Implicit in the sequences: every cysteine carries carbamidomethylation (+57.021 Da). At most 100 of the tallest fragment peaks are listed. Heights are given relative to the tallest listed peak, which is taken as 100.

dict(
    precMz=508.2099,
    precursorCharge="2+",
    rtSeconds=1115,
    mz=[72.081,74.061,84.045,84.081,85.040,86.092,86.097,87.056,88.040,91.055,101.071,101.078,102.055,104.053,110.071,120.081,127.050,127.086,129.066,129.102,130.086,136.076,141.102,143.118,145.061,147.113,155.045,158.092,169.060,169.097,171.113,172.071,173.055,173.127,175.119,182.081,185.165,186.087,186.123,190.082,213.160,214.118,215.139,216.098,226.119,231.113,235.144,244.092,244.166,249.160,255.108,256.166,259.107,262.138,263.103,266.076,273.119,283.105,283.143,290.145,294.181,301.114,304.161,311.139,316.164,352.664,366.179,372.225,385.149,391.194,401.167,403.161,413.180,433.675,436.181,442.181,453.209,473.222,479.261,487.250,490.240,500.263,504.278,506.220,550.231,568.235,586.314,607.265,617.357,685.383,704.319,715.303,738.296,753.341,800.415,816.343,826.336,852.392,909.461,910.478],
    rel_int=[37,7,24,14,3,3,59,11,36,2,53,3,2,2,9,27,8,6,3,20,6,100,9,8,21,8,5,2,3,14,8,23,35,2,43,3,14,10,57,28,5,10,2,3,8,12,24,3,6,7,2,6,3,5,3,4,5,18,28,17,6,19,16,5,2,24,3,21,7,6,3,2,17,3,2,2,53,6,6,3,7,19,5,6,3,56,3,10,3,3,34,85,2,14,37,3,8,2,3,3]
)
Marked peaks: y1 +R = 175.119 | y2 +D = 290.145 | y3 +Y = 453.209 | y4 +D = 568.235 | y5 +F = 715.303 | b2 +DG = 173.055 | b3 +Q = 301.114 | y1-NH3 = 158.092 | y3-NH3 = 436.181 | y6-NH3 = 826.336 | y6-H2O^2 = 413.180 | y7-NH3^2 = 442.181 | b2-H2O = 155.045 | b3-H2O = 283.105 | a1 = 88.040 | a2 = 145.061 | a3 = 273.119 | immonium Q-NH3 = 84.045 | immonium Q = 101.071 | immonium F = 120.081 | immonium Y = 136.076
Leading candidate: DGQFDYDR
Conf.: 99%
Other contenders: nothing close
Mods: none
Formula: C43H58N12O17
Monoisotopic mass: 1014.4043 Da
Precursor mass error: +0.9 ppm
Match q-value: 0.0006
Order not shown by the fragments: D1-G2

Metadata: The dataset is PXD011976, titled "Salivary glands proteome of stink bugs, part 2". Species sampled: Nezara viridula. The sample: material: salivary glands; sex and stage: mature female; extract: soluble protein extract, trypsin digest. Proteins were proteolysed with trypsin. Run on Q Exactive Plus.